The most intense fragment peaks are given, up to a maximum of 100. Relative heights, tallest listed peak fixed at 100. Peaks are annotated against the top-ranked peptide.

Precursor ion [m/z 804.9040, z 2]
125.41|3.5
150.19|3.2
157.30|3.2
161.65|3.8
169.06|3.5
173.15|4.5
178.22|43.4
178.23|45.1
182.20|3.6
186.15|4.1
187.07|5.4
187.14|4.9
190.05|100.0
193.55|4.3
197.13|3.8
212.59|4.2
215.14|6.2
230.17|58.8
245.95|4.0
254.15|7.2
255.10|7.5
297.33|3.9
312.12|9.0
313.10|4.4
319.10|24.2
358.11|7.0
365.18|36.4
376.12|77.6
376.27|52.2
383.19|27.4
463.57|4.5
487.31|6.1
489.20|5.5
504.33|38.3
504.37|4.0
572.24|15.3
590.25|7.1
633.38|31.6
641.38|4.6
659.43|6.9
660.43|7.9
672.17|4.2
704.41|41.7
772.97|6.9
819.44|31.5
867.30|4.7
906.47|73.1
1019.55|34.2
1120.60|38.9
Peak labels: {"y1 +K[TMT6plex]": 376.27, "y2 +Q": 504.33, "y3 +E": 633.38, "y4 +A": 704.41, "y5 +D": 819.44, "y6 +S": 906.47, "y7 +L": 1019.55, "y8 +T": 1120.60, "b1 +[Acetyl]-M[Oxidation]": 190.05, "b2 +E": 319.10, "b3 +G": 376.12, "b4 +L": 489.20, "b5 +T": 590.25, "y2-17": 487.31, "b2-64": 255.10, "b3-64": 312.12, "b3-18": 358.11, "b5-18": 572.24, "EG-18 internal": 169.06, "EG internal": 187.07, "LT-28 internal": 187.14, "LT-18 internal": 197.13, "LT internal": 215.14, "cleaved tag": 230.17}
Putative peptide: [Acetyl]-M[Oxidation]EGLTLSDAEQK[TMT6plex]
Confidence in the match: high
Runners-up: n/a
Formula: C64[13C]4H114N15[15N]O26S | Precursor error: +1.2 ppm | Explained intensity: 73% | Backbone bonds with an ion: 11 of 11 | Observed mass: 1607.793 Da

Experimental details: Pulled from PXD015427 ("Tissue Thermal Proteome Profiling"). Taxonomy: Rattus norvegicus. Digestion of the proteins employed trypsin. The mass spectrometer used was Q Exactive, with HCD as the fragmentation method.